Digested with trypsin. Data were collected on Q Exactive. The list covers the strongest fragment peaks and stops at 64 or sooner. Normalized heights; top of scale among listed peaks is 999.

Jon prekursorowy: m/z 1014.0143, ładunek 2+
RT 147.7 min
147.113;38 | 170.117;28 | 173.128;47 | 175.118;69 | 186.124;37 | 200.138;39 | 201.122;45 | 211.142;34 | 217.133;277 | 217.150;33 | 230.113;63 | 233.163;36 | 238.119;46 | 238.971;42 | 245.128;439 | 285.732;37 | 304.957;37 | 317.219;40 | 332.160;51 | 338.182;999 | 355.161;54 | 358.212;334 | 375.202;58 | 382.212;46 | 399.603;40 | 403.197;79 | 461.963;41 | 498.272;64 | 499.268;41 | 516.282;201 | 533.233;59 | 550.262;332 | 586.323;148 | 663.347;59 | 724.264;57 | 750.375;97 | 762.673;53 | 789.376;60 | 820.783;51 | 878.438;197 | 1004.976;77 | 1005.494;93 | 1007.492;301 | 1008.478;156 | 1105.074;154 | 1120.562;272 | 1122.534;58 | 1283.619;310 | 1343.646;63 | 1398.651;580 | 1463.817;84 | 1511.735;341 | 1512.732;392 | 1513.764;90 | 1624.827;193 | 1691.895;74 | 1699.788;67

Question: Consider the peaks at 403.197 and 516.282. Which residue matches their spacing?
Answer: Here the gap is 113.085, a match for leucine or isoleucine (L/I) with its residue mass of 113.084.

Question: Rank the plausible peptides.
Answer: ASPFLIDYIEQSIPDYR (confidence 99%)

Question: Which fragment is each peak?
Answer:
y2	338.18
y11	1398.65
internal-PF	245.13
y12 13C	1512.73
y12	1511.74
internal-PFL	358.21
y4	550.26
y10	1283.62
internal-PF-CO	217.13
y9	1120.56
b5	516.28
y7	878.44
y13	1624.83
internal-PFLID	586.32
y6	750.38
prec-NH3++	1005.49
b4	403.20
y1	175.12
b5-H2O	498.27
y5	663.35
y4-NH3	533.23
a4	375.20
internal-SPF	332.16
internal-SI-CO	173.13
b3-H2O	238.12
internal-SI	201.12
internal-IP	211.14

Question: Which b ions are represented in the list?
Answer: b4 and b5.